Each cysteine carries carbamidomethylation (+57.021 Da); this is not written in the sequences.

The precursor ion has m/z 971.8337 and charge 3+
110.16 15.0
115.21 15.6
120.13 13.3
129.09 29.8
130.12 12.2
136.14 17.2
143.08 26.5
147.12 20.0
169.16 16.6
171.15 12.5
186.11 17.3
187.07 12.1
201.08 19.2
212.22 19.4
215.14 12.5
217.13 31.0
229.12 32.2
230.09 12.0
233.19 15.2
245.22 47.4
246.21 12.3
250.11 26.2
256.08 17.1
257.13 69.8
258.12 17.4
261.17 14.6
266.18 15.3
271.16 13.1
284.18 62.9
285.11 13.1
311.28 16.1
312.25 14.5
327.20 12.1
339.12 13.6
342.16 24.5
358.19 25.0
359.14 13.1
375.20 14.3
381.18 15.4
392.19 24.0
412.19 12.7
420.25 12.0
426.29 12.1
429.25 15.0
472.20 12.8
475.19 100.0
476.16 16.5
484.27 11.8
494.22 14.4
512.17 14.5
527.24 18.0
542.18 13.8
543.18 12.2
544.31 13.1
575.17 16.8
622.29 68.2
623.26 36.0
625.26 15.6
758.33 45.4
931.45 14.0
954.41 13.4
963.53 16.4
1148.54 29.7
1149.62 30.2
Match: AANYPFIADDMDNLTLPTSLKPLQHK
Confidence: highly likely, 90%
Modifications: none
Elemental formula: C131H205N33O40S
Precursor error: +1.7 ppm
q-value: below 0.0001
Neutral mass: 2912.479 Da
Ion assignments:
ion	m/z
imm. H	110.16
imm. F	120.13
y1-H2O+ or b3++	129.09
imm. Y	136.14
b2+	143.08
y1+	147.12
a3+	229.12
b3+	257.13
y2-H2O+	266.18
y2+	284.18
a4+	392.19
y3+	412.19
b4+	420.25
y5+	622.29
y5+ 13C	623.26
b9+	963.53
y10+	1148.54

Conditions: Source species: Salmonella phage SPN3US. The sample: material: cells; medium: M9CA medium with glucose. Protein digestion was performed with trypsin. Instrument = Orbitrap Fusion Lumos. Fragment masses are of low resolution, good to about 0.5 m/z.